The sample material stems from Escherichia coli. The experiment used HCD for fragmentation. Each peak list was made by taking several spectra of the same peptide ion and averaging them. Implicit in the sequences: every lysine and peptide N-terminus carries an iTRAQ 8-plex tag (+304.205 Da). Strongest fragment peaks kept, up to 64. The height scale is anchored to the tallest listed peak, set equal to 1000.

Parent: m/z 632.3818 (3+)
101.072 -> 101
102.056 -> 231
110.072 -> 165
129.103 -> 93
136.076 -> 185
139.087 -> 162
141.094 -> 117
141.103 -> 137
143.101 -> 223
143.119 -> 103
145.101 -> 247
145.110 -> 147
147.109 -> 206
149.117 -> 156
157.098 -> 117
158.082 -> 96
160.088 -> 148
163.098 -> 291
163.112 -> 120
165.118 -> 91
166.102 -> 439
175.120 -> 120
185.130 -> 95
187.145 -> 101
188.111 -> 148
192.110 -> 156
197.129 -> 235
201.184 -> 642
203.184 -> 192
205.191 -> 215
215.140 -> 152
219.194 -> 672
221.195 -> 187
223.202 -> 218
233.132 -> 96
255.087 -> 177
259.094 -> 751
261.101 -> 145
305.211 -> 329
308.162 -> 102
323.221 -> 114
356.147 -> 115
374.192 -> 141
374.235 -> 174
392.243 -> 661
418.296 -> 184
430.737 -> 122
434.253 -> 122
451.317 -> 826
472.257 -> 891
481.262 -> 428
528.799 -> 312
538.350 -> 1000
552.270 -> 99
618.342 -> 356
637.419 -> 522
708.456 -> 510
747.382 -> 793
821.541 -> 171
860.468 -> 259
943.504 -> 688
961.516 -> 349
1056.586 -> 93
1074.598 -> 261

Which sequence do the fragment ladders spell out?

Neutral precursor mass: 1894.124 Da, from m/z 632.3818 at charge 3+.

Starting from water plus a proton (19.018), the y series reads from the C-terminus:
y1 451.317: +432.299 = K(+304.21)
y2 538.350: +87.033 = S
y3 637.419: +99.069 = V
y4 708.456: +71.037 = A
y5 821.541: +113.085 = L/I
Gap from the last y ion to MH+: 1073.59 = an unread stretch

In the b series, reading runs from the N-terminus and begins at a proton (1.007):
b1 392.243: +391.236 = S with the terminal +304.21
b3 618.342: +226.099 = maybe E + P; order not shown
b4 747.382: +129.040 = E
b5 860.468: +113.086 = L/I
b6 961.516: +101.048 = T
b7 1074.598: +113.082 = L/I

So far the sequence reads S[226.099 Da]ELTLLAVSK, with masses in place of the unread parts. Read L as L or I.

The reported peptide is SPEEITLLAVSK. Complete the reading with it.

PE accounts for the 226.099 gap (calc. 226.095).
Whole peptide: calculated 1894.124 Da, measured 1894.124.

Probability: 99%
Matched peaks:
imm(E)	102.06
cleaved tag	305.21
internal PEE	356.15
b1	392.24
y1	451.32
y2	538.35
b3	618.34
y3	637.42
y4	708.46
b4	747.38
y5	821.54
b5	860.47
b6-H2O	943.50
b6	961.52
b7-H2O	1056.59
b7	1074.60